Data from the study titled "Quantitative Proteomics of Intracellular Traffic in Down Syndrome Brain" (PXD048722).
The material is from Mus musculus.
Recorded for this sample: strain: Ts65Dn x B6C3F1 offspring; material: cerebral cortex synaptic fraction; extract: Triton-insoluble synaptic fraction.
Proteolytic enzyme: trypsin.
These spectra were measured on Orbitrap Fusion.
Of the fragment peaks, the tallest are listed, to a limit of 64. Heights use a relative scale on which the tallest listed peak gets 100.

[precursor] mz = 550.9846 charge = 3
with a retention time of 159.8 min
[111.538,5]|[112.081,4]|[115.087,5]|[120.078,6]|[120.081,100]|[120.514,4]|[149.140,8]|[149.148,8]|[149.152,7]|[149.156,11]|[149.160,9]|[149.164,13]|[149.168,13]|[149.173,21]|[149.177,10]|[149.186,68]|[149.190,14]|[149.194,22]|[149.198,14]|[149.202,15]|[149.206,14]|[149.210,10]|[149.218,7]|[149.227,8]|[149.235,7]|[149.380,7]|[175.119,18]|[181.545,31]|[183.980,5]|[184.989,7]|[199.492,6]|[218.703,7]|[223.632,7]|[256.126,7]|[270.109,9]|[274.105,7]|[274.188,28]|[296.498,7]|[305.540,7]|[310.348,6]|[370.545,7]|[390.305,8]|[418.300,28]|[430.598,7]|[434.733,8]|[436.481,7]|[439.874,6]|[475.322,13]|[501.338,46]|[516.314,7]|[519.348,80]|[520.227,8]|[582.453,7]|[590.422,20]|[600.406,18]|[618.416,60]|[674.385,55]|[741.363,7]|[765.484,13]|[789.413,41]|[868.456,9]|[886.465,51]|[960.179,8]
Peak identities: y1 +R = 175.12, y2 +V = 274.19, y4 +LE = 516.31, y6 +GT = 674.39, y7 +D = 789.41, y8 +P = 886.47, b1 +[+304.2071]-L = 418.30, b2 +T = 519.35, b3 +V = 618.42, b4 +F = 765.48, y8-H2O = 868.46, y8-H2O 2+ = 434.73, b2-H2O = 501.34, b3-H2O = 600.41, a1 = 390.31, a3 = 590.42, PDG internal = 270.11, DGT internal = 274.11, immonium F = 120.08
Candidates, best first:
1. [+304.2071]-LTVFPDGTLEVR (prob. 99%)
Modifications: a TMTpro tag on the N-terminus; Precursor error: +0.4 ppm; Intensity explained: 56%; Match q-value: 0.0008; Source protein: Leucine-rich repeat and immunoglobulin-like domain-containing nogo receptor-interacting protein 1 (Lingo1, Q9D1T0); Species: Mus musculus; Neutral mass: 1649.932 Da